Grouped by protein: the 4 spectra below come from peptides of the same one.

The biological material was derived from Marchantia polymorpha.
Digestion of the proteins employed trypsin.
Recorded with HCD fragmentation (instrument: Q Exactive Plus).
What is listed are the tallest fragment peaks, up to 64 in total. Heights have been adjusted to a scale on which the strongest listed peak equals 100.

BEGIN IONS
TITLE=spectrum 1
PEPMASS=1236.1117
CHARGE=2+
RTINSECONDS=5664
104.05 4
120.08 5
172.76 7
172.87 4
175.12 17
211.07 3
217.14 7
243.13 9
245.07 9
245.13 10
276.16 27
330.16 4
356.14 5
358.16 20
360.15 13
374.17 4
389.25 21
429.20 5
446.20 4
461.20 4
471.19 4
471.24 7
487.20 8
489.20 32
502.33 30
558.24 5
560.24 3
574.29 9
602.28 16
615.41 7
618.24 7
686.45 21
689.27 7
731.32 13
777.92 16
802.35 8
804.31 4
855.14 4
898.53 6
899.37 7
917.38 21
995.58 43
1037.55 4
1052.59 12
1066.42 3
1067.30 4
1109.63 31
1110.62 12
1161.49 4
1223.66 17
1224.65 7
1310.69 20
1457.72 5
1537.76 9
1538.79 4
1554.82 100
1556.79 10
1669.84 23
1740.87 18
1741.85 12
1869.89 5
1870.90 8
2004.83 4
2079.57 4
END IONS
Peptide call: MLDELEADPFSNGGPPDAILLTR [high, 99%]
Fragment assignments:
  175.12 y(1)
  276.16 y(2)
  389.25 y(3)
  502.33 y(4)
  615.41 y(5)
  686.45 y(6)
  898.53 y(8)
  995.58 y(9)
  1052.59 y(10)
  1109.63 y(11)
  1223.66 y(12)
  1310.69 y(13)
  1554.82 y(15)
  777.92 y(15)++
  1669.84 y(16)
  1740.87 y(17)
  245.13 b(2)
  360.15 b(3)
  489.20 b(4)
  602.28 b(5)
  731.32 b(6)
  917.38 b(8)
  471.19 b(4)-H2O
  217.14 a(2)
  461.20 a(4)
  574.29 a(5)
  243.13 int. EL
  245.07 int. DE
  358.16 int. LDE
  429.20 int. LEAD
  446.20 int. PFSN
  471.24 int. LDEL
  487.20 int. DELE
  104.05 immonium M
  120.08 immonium F

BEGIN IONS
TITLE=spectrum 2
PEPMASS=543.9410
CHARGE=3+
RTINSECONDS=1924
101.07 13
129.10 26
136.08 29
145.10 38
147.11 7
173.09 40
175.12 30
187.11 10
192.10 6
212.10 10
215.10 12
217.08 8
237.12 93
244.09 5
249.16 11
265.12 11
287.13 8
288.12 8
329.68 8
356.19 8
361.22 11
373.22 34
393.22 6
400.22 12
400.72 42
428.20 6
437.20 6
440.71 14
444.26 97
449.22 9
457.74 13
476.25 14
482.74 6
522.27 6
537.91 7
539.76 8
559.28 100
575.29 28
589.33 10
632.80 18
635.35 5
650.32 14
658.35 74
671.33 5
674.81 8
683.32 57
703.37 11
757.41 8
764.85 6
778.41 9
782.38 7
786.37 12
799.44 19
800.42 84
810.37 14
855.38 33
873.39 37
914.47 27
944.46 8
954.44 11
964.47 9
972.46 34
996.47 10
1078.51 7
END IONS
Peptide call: KVAEQDDSVVDAPTR [high, 99%]
Fragment assignments:
  175.12 y(1)
  373.22 y(3)
  444.26 y(4)
  559.28 y(5)
  658.35 y(6)
  329.68 y(6)++
  757.41 y(7)
  671.33 b(6)
  786.37 b(7)
  873.39 b(8)
  437.20 b(8)++
  972.46 b(9)
  356.19 y(3)-NH3
  855.38 b(8)-H2O
  428.20 b(8)-H2O++
  954.44 b(9)-H2O
  101.07 immonium Q

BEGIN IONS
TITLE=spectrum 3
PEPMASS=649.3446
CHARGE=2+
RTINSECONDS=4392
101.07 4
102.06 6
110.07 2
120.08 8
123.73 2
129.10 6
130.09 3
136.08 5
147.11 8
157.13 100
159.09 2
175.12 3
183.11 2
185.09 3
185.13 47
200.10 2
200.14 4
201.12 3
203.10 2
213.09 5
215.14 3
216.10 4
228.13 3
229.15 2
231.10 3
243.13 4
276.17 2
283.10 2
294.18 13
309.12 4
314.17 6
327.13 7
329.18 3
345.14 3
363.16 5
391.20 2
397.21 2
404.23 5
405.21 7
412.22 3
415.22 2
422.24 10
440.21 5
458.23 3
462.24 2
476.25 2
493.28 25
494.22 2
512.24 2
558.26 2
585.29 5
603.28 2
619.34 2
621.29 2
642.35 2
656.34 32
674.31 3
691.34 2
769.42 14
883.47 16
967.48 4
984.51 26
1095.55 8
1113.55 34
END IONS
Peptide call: AIETNLYAQFK [high, 99%]
Fragment assignments:
  147.11 y(1)
  294.18 y(2)
  422.24 y(3)
  493.28 y(4)
  656.34 y(5)
  769.42 y(6)
  883.47 y(7)
  984.51 y(8)
  1113.55 y(9)
  185.13 b(2)
  314.17 b(3)
  415.22 b(4)
  642.35 b(6)
  129.10 y(1)-H2O
  130.09 y(1)-NH3
  276.17 y(2)-H2O
  404.23 y(3)-H2O
  405.21 y(3)-NH3
  476.25 y(4)-NH3
  1095.55 y(9)-H2O
  397.21 b(4)-H2O
  512.24 b(5)-NH3
  157.13 a(2)
  200.10 int. AQ
  200.14 int. NL-CO
  203.10 int. ET-CO
  213.09 int. ET-H2O
  215.14 int. IE-CO
  216.10 int. TN
  228.13 int. NL
  231.10 int. ET
  243.13 int. IE
  327.13 int. ETN-H2O
  329.18 int. TNL
  345.14 int. ETN
  363.16 int. YAQ
  391.20 int. NLY
  458.23 int. IETN
  101.07 immonium Q
  102.06 immonium E
  120.08 immonium F
  136.08 immonium Y

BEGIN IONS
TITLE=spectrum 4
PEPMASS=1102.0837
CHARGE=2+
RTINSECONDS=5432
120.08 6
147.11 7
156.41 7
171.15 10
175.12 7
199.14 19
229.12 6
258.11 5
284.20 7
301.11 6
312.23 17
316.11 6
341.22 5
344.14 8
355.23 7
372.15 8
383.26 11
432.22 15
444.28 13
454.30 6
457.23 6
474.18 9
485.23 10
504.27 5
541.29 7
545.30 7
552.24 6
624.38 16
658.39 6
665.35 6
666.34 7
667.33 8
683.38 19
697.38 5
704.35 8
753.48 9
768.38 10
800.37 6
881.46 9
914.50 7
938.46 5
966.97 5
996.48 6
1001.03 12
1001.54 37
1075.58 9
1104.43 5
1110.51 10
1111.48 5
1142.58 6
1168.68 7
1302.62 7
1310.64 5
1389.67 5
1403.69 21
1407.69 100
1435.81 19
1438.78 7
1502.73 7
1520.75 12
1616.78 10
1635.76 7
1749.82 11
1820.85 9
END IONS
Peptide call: VVLAANDLPSINDITYDELK [high, 99%]
Fragment assignments:
  147.11 y(1)
  504.27 y(4)
  667.33 y(5)
  768.38 y(6)
  881.46 y(7)
  996.48 y(8)
  1110.51 y(9)
  1310.64 y(11)
  1407.69 y(12)
  704.35 y(12)++
  199.14 b(2)
  312.23 b(3)
  383.26 b(4)
  454.30 b(5)
  683.38 b(7)
  1389.67 y(12)-H2O
  665.35 b(7)-H2O
  666.34 b(7)-NH3
  171.15 a(2)
  229.12 int. DL
  284.20 int. VLA
  301.11 int. AND
  355.23 int. VLAA
  372.15 int. AAND

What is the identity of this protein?
Damage-control phosphatase ARMT1-like metal-binding domain-containing protein (AXG93_4542s1360, A0A176W2C0).

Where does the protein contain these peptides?
KVAEQDDSVVDAPTR (121-135), MLDELEADPFSNGGPPDAILLTR (207-229), VVLAANDLPSINDITYDELK (325-344), AIETNLYAQFK (406-416).

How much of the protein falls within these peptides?
15% of the sequence (69 out of 450 residues).